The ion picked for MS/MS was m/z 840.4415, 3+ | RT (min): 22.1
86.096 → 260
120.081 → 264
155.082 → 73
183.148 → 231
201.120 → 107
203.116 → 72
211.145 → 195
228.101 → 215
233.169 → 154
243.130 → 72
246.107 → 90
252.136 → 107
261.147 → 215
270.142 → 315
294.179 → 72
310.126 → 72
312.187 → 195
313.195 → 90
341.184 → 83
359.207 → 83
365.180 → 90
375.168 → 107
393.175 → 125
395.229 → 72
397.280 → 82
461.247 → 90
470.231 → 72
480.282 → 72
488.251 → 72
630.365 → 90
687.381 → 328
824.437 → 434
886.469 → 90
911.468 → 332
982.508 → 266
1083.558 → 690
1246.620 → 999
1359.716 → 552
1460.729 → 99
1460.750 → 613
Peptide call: LSSAFIETPITLYTASHGASLSPR [near certain]
Mods: none
Molecular formula: C113H179N29O36
Mass error: -1.6 ppm
Backbone bonds with an ion: 12 of 23
Taxon: Bos taurus
Order not fixed by the main ion series: L1-S2, S3-E7, T8-I10, A19-L21, S22-R24
Marked peaks: [(86.096, "Imm-L/I"), (120.081, "Imm-F"), (183.148, "internal-PI-28"), (201.120, "b2"), (211.145, "internal-PI"), (246.107, "internal-SSA"), (270.142, "b3-18"), (341.184, "b4-18"), (359.207, "y3"), (393.175, "internal-SSAF"), (488.251, "b5-18"), (630.365, "y6"), (687.381, "y7"), (824.437, "y8"), (886.469, "y17(2+)"), (911.468, "y9"), (982.508, "y10"), (1083.558, "y11"), (1246.620, "y12"), (1359.716, "y13"), (1460.750, "y14")]

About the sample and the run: The biological source of the sample is Bos taurus. The study maps glucose uptake, transport and metabolism across regions of ex vivo cultured bovine lenses, using MALDI imaging of stable isotope-labelled glucose metabolites over incubation times. A gel-based proteomics arm detects glucose transporters (GLUTs) in micro-dissected epithelium and fibre cell regions of fresh lenses. Protease: trypsin. The mass spectrometer used for acquisition was TripleTOF 5600.